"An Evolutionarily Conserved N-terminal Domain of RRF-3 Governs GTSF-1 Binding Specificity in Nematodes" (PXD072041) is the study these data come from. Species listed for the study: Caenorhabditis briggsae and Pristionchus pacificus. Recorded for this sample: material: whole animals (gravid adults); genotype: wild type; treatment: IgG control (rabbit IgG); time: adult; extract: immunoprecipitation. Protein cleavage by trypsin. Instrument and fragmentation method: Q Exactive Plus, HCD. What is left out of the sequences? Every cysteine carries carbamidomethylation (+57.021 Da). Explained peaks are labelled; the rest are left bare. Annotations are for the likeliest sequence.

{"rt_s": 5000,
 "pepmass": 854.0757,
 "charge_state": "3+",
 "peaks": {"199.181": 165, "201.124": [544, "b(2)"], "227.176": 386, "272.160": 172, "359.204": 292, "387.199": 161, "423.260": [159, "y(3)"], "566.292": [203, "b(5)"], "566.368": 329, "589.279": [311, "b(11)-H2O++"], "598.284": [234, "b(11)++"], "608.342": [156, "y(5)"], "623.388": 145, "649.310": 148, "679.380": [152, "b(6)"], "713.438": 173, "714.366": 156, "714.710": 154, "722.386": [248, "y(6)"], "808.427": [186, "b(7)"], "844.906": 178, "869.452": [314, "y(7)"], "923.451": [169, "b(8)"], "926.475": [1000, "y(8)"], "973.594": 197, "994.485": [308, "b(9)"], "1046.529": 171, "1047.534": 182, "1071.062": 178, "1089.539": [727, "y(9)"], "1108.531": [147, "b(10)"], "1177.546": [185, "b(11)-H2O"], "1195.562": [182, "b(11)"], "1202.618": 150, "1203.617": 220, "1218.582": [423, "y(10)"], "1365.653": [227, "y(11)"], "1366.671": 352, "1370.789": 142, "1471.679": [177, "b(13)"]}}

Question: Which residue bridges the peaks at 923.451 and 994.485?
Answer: The gap amounts to 71.034; the matching residue is alanine (A) at residue mass 71.037.

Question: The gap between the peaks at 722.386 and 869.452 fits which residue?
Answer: The gap is 147.066, which matches phenylalanine (F), residue mass 147.068.

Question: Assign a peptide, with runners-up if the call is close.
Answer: ISHEVLEDANSFEYGFNANYLK (very strong, 99%)